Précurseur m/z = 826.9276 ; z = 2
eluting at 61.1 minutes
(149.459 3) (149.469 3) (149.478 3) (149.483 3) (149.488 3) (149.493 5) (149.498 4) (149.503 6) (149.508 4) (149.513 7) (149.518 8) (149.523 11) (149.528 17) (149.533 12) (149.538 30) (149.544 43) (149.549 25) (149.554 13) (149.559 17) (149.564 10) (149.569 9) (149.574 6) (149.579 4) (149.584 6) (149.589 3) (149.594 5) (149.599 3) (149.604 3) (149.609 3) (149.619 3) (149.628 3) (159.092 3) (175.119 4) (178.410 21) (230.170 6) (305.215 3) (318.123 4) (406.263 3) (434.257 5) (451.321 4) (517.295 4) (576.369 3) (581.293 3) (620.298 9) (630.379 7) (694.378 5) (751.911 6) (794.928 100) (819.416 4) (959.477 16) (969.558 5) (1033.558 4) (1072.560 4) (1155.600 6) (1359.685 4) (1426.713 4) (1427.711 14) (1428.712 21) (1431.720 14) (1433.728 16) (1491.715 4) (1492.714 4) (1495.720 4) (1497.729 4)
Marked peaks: 175.12 (y1 +R), 620.30 (y4 +WVC(+57.02)), 959.48 (y7 +PIE), 1072.56 (y8 +I), 434.26 (b1 +(+304.21)-E), 581.29 (b2 +M(+15.99)), 694.38 (b3 +I), 1033.56 (b6 +PIE), 318.12 (y2-NH3), 1155.60 (y9-CH4SO), 517.30 (b2-CH4SO), 630.38 (b3-CH4SO), 969.56 (b6-CH4SO), 406.26 (a1), 794.93 (precursor-CH4SO²⁺), 159.09 (Imm-W), 305.22 (cleaved tag)
Match: (+304.21)-EM(+15.99)IPIEWVC(+57.02)R (65%)
Observed mass: 1651.841 Da

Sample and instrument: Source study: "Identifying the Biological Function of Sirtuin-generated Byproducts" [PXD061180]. The sample material stems from Homo sapiens. Sample conditions: strain: HCT116; material: cell lysate; extract: soluble fraction after 48-58 °C heat gradient; multiplexed treatments: water control, O-acetyl-ADP-ribose, ADP-ribose, nicotinamide, NAD, AMP (1 mM each). Protease: trypsin. MS/MS on Orbitrap Fusion Lumos, fragmentation by HCD.